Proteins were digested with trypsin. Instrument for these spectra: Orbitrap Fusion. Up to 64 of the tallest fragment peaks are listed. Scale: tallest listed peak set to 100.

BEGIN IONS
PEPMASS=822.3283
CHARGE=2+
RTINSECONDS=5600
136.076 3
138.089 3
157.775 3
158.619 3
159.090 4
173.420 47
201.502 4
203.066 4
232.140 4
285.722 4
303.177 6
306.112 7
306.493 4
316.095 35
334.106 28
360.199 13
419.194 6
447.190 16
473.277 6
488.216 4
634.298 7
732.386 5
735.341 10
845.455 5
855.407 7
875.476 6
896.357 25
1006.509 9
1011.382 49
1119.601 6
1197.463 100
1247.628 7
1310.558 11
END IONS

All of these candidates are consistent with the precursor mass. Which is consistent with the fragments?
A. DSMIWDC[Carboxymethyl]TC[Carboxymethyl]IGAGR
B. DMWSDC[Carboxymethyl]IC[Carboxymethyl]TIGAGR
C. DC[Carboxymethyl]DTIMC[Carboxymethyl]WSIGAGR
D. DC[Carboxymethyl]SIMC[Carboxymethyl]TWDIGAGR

A fits best. Matches among the b and y ions: 13 for A, 5 for B, 4 for C and 4 for D.

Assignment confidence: 99%
Fragment matches: y10 (1197.463) | y9 (1011.382) | b3-H2O (316.095) | b3 (334.106) | y8 (896.357) | b4 (447.190) | y4 (360.199) | y11 (1310.558) | y7 (735.341) | a3 (306.112) | y6 (634.298) | a4 (419.194) | y3 (303.177) | y5 (473.277) | imm W (159.090) | y2 (232.140) | b2 (203.066)